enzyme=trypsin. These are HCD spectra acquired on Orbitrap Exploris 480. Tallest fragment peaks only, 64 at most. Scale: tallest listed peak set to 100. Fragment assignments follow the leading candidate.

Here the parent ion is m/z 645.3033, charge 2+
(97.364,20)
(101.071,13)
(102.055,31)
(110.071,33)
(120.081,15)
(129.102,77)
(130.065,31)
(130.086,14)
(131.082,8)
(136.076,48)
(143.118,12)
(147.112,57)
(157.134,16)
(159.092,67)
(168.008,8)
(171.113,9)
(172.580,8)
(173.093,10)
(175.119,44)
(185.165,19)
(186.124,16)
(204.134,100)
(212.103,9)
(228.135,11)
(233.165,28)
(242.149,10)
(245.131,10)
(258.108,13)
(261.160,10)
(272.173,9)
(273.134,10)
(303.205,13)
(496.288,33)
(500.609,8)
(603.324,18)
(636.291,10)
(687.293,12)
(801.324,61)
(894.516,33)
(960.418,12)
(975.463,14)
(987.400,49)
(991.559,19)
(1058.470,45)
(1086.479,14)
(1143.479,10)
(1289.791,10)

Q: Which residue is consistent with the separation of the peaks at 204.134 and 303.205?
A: Here the gap is 99.071, a match for valine (V) with its residue mass of 99.068.

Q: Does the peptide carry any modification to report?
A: No, there is none to report.

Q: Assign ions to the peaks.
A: 129.10 y(1)-H2O+, 130.09 y(1)-NH3+, 147.11 y(1)+, 159.09 immonium W, 186.12 y(2)-H2O+, 204.13 y(2)+, 303.21 y(3)+, 603.32 y(5)+, 636.29 prec-H2O++, 687.29 b(5)+, 801.32 b(6)+, 987.40 b(7)+, 1086.48 b(8)+, 1143.48 b(9)+

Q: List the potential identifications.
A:
* RDWNDNWVGK - confident, 99%

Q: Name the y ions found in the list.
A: y1, y2, y3 and y5.

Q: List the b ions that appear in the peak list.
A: b5, b6, b7, b8 and b9.